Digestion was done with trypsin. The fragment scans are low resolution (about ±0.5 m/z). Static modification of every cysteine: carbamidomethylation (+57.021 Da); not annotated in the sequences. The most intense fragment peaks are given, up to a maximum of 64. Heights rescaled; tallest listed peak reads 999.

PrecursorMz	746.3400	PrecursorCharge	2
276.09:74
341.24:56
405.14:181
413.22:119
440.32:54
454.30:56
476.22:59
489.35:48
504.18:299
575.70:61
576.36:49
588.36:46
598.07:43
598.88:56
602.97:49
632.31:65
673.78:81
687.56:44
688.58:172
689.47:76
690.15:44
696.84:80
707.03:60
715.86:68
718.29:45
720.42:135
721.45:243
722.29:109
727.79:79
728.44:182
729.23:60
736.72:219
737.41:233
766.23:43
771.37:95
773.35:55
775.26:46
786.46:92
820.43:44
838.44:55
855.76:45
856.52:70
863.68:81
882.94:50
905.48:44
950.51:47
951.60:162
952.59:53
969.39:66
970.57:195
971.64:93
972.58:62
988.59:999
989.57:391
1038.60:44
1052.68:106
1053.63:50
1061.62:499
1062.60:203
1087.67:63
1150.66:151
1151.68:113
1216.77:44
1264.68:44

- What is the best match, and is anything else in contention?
  DCEVPAVGASVMEK [near certain, 99%]

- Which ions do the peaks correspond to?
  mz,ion
988.59,y10
989.57,y10 isotope
504.18,b4
721.45,y7
737.41,p-H2O(2+)
970.57,y10-H2O
405.14,b3
722.29,y7 isotope
771.37,b7
971.64,y10-H2O isotope
1087.67,y11
476.22,a4
576.36,y5-NH3
489.35,y4-NH3
820.43,y8